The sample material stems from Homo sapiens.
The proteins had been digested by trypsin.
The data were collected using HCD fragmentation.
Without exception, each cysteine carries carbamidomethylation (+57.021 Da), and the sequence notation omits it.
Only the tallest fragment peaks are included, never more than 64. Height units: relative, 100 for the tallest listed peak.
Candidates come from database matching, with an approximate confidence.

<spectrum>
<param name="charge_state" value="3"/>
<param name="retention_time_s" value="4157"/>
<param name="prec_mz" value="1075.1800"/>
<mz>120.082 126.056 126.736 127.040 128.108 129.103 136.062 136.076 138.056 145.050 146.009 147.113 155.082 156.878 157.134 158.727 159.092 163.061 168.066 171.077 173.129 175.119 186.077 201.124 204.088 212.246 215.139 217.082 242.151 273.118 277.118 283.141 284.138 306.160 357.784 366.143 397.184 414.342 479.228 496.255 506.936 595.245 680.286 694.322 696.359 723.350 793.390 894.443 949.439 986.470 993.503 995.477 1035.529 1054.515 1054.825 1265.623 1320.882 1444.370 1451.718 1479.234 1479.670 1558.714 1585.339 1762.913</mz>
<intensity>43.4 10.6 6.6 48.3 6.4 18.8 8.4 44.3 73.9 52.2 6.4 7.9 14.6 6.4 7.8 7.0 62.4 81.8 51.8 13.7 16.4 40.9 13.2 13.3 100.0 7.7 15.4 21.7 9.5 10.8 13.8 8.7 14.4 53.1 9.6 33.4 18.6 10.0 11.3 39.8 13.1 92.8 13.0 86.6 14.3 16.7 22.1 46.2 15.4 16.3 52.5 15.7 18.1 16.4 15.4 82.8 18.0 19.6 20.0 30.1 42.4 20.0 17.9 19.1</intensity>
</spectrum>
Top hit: NPNAVVTLENWQFEEWGSQVTVVSSDMR as its M+1 isotope
Estimated confidence: highly likely
Modifications: none
Elemental formula: C141H212N38O47S
From protein: Protein arginine N-methyltransferase 5 (PRMT5, O14744)
Residues: 394-421
Species: Homo sapiens
Fragment assignments:
120.082: immonium F
159.092: immonium W
173.129: int(VT-CO)
175.119: y1
201.124: int(VT)
215.139: int(TL)
273.118: int(GSQ)
277.118: int(FE)
283.141: int(PNA)
306.160: y2
397.184: b4
479.228: b5-NH3
496.255: b5
595.245: y5
694.322: y6
696.359: b7
793.390: y7
894.443: y8
993.503: y9
1035.529: b10-NH3
1265.623: y12
1451.718: y13